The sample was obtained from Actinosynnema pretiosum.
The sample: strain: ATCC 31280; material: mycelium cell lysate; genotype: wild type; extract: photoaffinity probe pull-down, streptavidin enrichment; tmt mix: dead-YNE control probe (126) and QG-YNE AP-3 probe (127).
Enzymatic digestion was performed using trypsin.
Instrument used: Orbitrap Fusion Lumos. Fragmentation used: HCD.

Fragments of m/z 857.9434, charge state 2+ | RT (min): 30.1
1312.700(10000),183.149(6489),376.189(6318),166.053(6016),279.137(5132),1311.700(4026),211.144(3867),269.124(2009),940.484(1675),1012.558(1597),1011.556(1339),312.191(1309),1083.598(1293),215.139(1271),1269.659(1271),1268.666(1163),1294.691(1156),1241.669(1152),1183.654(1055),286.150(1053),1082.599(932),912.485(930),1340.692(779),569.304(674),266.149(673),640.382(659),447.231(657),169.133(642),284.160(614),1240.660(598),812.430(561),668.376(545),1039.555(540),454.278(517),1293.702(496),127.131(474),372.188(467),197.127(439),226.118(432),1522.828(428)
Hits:
- ERPVSVGSQVATGAPLM(ox), 0.99
Elemental formula: C72H123N21O25S | Theoretical neutral mass: 1713.8720 Da | Precursor mass error: +0.2 ppm | Matched intensity: 53% | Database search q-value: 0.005 | Species: Actinosynnema pretiosum | Measured neutral mass: 1713.872 Da | Cleavage: one end was not made by the enzyme | Stretches of unproven order: E1-R2, P3-S5, G7-S8, A11-G13
What each peak is:
mz,ion
166.053,y1
215.139,y2-64
226.118,internal-GAP
266.149,internal-PVS-18
269.124,b2-17
279.137,y2
284.160,internal-PVS
286.150,b2
312.191,y3-64
372.188,internal-VGSQ
376.189,y3
447.231,y4
569.304,b5
640.382,a6
668.376,b6
812.430,b8
912.485,a9
940.484,b9
1011.556,a10
1012.558,a10 isotope
1039.555,b10
1240.660,a13
1268.666,b13
1269.659,b13 isotope